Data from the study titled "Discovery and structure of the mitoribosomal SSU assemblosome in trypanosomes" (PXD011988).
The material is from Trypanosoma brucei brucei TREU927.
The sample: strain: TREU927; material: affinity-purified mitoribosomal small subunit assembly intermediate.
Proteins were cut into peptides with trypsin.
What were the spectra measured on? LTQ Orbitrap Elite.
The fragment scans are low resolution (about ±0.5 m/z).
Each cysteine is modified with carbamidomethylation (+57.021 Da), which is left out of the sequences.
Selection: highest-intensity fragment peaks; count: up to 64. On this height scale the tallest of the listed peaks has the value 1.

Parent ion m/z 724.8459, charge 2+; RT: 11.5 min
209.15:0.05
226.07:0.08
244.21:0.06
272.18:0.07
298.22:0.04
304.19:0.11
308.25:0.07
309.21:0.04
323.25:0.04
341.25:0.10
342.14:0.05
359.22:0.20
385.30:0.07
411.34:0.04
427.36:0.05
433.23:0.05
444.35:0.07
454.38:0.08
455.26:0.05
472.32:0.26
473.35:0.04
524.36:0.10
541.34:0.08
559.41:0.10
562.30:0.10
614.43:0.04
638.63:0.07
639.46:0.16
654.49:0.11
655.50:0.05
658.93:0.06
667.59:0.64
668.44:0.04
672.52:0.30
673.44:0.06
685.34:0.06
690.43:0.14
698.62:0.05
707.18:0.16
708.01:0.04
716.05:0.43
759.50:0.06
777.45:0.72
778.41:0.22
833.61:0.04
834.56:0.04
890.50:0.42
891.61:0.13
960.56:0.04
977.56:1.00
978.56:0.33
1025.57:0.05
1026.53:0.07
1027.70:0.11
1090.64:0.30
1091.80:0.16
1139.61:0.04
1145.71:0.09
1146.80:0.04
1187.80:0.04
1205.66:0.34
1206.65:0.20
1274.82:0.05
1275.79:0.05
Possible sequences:
* DKDISLSQEEER 0.99
Formula: C58H97N17O26 | Theoretical neutral mass: 1447.6791 Da | Error: -1.3 ppm | Share of listed intensity explained: 77% | Bonds covered: 10 of 11 | Protein: Ribosomal protein S9 (Tb08.28F14.630, Q57W62) | Protein positions: 48-59
Peak assignments:
y8	977.56
y6	777.45
y11^2	667.59
parent-18^2	716.05
y7	890.50
y10	1205.66
y8+i	978.56
y9	1090.64
b6	672.52
b4	472.32
y6+i	778.41
b3	359.22
y10+i	1206.65
y9+i	1091.80
y5	690.43
y7+i	891.61
b6-18	654.49
y2	304.19
b3-18	341.25
b5	559.41
y4	562.30
b10	1145.71
b5-18	541.34
b4-18	454.38
a4	444.35
b2	244.21
y3	433.23
b10+i	1146.80
y8-17	960.56
b4+i	473.35